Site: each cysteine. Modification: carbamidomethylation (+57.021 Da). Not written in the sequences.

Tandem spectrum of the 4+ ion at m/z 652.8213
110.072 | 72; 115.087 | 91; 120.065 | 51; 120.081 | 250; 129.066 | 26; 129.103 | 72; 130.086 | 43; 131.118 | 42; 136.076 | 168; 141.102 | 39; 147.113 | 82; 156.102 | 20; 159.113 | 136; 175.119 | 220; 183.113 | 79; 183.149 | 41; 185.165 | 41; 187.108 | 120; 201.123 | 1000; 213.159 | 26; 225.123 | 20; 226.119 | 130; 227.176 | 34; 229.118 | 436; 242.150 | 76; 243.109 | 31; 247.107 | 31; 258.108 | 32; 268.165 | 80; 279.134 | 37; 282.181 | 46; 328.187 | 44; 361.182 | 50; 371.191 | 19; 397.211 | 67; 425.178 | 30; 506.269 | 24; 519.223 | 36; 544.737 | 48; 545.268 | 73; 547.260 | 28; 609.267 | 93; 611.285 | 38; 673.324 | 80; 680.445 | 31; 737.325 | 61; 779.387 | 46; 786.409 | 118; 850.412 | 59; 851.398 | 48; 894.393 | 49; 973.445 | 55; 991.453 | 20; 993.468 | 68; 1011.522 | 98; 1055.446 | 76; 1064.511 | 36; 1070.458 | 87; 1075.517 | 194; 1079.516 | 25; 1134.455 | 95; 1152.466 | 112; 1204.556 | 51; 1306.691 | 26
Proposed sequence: DLVSVLQEANQVVNPQLQTM[Oxidation]ADR + an aluminium ion in place of three protons (+23.958 Da) (site open), 40%
Annotated peaks: y1 = 175.119, y3 = 361.182, y5 = 609.267, y6 = 737.325, y7 = 850.412, y9 = 1075.517, y17++ = 991.453, b2 = 229.118, b3 = 328.187, y5-CH4SO = 545.268, y6-CH4SO = 673.324, y7-CH4SO = 786.409, y9-CH4SO = 1011.522, b4-H2O = 397.211, a2 = 201.123, internal VS-CO = 159.113, internal LV-CO = 185.165, internal VS = 187.108, internal LV = 213.159, internal PQ = 226.119, internal LQ = 242.150, internal NQ = 243.109

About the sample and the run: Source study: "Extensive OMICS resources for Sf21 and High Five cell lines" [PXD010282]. The study's record names Spodoptera frugiperda and Trichoplusia ni. Proteins were digested with trypsin. Note that fragments of known charge are reported as if singly charged.